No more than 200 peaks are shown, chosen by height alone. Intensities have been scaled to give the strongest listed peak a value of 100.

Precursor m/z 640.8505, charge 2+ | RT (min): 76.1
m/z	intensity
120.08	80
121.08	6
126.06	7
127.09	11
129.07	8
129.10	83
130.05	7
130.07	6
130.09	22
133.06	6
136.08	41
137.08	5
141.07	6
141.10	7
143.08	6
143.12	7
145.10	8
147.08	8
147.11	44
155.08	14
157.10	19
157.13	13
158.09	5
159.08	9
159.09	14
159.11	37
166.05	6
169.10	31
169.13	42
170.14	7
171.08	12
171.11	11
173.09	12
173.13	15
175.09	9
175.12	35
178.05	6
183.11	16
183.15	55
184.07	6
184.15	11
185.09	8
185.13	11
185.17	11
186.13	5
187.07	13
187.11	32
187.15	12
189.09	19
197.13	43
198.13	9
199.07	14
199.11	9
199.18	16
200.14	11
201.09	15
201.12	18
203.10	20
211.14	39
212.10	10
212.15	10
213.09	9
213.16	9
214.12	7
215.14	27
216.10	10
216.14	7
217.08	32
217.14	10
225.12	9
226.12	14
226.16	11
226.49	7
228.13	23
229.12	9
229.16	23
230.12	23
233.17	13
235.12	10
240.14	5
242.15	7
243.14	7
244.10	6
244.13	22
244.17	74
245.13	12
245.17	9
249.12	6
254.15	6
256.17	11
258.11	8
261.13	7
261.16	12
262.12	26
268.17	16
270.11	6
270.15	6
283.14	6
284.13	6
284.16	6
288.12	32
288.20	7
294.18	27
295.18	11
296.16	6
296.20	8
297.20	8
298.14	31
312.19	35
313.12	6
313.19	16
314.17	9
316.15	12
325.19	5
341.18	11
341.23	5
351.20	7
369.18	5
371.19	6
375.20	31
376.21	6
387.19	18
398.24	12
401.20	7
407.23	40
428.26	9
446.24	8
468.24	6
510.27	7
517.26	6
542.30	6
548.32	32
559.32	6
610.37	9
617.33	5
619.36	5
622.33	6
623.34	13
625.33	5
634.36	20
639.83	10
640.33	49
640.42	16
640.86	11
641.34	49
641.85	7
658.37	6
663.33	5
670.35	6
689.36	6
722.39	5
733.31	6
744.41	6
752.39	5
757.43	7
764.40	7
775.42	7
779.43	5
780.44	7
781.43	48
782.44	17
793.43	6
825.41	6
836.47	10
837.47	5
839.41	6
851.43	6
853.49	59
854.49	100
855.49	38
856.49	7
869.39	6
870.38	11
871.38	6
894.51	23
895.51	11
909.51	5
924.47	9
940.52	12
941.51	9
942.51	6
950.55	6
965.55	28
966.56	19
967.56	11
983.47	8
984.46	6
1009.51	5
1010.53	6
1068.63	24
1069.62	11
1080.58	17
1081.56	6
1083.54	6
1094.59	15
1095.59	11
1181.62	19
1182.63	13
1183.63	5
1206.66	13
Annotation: imm. F at 120.08; imm. F 13C at 121.08; y1-H2O at 129.10; y1-NH3 at 130.09; imm. Y at 136.08; imm. Y 13C at 137.08; y1 at 147.11; a2 at 159.11; b2-H2O at 169.10; b2 at 187.11; y2-H2O at 226.16; y2 at 244.17; y2 13C at 245.17; int. SEA-H2O at 270.11; int. SEA at 288.12; int. EAI-H2O at 296.16; b3-H2O at 298.14; int. EAI at 314.17; b3 at 316.15; b4-H2O at 369.18; int. IFN at 375.20; int. IFN 13C at 376.21; b4 at 387.19; int. SEAI at 401.20; y3 at 407.23; int. AIFN at 446.24; y5-NH3 at 617.33; y5 at 634.36; y6-NH3 at 764.40; y6 at 781.43; y6 13C at 782.44; y7 at 894.51; y7 13C at 895.51; y8 at 965.55; y8 13C at 966.56; y8 13C2 at 967.56; y9 at 1094.59; y9 13C at 1095.59; y10 at 1181.62; y10 13C at 1182.63; y10 13C2 at 1183.63
Proposed peptide: VSEAIFNIYPK 99%
Modified residues: none | Formula: C61H93N13O17 | Theoretical neutral mass: 1279.6812 Da | Precursor error: +4.1 ppm | Intensity explained: 32% | Bond coverage: 9 of 10 | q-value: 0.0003 | Measured neutral mass: 1279.686 Da | Stretches of unproven order: N7-I8

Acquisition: Species sampled: Sporothrix sp. Extracellular vesicles were isolated from two sporotrichosis agents, Sporothrix brasiliensis and Sporothrix schenckii, grown on solid medium, and their protein cargo was characterised by label-free proteomics to find shared and species-specific components. Three biological replicates per species were run, mostly in technical duplicate. Digested with trypsin. MS2 spectra: HCD, acquired on Orbitrap Exploris 480.